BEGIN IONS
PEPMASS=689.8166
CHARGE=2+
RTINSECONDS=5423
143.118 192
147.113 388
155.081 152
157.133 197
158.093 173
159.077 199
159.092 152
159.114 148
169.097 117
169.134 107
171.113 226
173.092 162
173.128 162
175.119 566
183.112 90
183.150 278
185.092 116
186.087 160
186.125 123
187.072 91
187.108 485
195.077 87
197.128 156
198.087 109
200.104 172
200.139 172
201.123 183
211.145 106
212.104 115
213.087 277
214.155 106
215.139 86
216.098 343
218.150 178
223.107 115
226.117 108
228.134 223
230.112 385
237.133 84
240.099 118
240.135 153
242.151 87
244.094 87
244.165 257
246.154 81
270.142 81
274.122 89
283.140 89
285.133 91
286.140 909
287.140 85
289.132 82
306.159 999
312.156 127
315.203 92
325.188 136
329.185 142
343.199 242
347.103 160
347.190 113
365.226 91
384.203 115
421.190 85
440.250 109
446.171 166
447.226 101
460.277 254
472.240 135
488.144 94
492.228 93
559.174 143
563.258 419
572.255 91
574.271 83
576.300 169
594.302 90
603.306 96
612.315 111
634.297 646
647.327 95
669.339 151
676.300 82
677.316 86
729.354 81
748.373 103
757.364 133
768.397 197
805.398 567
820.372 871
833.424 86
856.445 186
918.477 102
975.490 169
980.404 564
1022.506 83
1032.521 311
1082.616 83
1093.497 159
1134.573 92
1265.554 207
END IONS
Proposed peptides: {"IGDLC(cam)WAAADMR": "99%"}
Modified residues: carbamidomethylation on C5
Molecular formula: C58H91N17O18S2
Monoisotopic mass: 1377.6169 Da
Precursor error: +1.2 ppm
Intensity explained: 34%
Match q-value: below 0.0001
Protein match: Pyruvate dehydrogenase E1 component (aceE, Q1LP44)
Taxon: Cupriavidus metallidurans
Residues whose order the peaks leave open: none
Peaks accounted for: 143.118: a2; 158.093: y1-NH3; 159.092: Imm-W; 171.113: b2; 175.119: y1; 286.140: b3; 289.132: y2-NH3; 306.159: y2; 421.190: y3; 446.171: int. GDLC(cam); 492.228: y4; 563.258: y5; 634.297: y6; 820.372: y7; 980.404: y8; 1093.497: y9; 1265.554: y11

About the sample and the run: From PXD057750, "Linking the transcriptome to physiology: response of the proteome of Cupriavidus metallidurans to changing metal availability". The specimen is from Cupriavidus metallidurans CH34. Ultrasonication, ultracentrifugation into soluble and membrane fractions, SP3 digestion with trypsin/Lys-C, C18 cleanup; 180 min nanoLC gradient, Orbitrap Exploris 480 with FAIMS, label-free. The sample: medium: Tris-buffered mineral salt medium with sodium gluconate. Proteolysis was carried out with trypsin. Spectra were recorded on Orbitrap Exploris 480 using HCD fragmentation.